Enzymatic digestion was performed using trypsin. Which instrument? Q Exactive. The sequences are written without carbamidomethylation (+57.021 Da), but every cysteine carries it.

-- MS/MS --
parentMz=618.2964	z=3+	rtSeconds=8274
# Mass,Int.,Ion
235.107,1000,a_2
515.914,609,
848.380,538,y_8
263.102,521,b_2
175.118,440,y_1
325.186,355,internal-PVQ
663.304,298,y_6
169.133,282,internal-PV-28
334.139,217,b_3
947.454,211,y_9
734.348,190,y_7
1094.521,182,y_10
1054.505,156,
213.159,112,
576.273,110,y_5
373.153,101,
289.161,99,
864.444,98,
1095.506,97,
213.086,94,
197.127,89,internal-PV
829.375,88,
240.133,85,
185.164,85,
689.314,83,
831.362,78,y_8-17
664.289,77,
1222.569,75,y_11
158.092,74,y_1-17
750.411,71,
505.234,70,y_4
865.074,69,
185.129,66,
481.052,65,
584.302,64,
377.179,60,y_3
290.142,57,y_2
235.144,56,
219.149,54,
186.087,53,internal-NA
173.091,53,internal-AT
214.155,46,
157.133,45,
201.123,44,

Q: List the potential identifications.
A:
1. DFATPVQFVNASAQSDR	firm

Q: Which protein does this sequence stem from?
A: Fimbrial assembly protein PilQ (pilQ, P34750), residues 219 to 235.

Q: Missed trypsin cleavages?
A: Missed sites: 0.

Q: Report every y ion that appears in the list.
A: y1, y2, y3, y4, y5, y6, y7, y8, y9, y10 and y11.

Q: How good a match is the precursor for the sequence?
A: theoretical_mz=618.2990; error=-4.2 ppm.